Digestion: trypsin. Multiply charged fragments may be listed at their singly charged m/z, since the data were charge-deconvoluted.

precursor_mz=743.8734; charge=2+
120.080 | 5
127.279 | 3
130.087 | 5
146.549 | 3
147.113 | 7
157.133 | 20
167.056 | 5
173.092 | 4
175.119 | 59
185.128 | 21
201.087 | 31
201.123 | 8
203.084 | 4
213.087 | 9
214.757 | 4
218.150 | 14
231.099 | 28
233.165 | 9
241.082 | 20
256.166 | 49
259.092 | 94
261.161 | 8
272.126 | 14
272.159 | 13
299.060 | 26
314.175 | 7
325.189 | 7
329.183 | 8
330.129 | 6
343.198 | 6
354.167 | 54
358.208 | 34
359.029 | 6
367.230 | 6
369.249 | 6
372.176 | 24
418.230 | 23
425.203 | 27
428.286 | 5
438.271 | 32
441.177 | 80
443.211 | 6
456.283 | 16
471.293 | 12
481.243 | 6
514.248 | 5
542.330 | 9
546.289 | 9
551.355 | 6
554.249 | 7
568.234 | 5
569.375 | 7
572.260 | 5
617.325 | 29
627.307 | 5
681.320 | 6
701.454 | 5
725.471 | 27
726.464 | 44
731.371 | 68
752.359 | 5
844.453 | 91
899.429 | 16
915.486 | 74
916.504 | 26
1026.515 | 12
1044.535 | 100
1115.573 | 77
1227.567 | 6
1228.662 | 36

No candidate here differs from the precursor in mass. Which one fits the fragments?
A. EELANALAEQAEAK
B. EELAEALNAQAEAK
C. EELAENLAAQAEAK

Choose B, EELAEALNAQAEAK. b and y ions matched to peaks: 10 for A, 15 for B and 13 for C.

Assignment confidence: firm
Peaks accounted for: {"y1-17": 130.087, "y1": 147.113, "internal LA-28": 157.133, "internal AE-28": 173.092, "internal LA": 185.128, "internal AE": 201.087, "y2-17": 201.123, "y2": 218.150, "a2": 231.099, "b2-18": 241.082, "b2": 259.092, "internal AEA": 272.126, "y3-18": 329.183, "b3-18": 354.167, "b3": 372.176, "y4": 418.230, "b4-18": 425.203, "b4": 443.211, "y5": 546.289, "b5-18": 554.249, "b5": 572.260, "y6": 617.325, "y7": 731.371, "y8": 844.453, "y9": 915.486, "y10-18": 1026.515, "y10": 1044.535, "y11": 1115.573, "y12": 1228.662}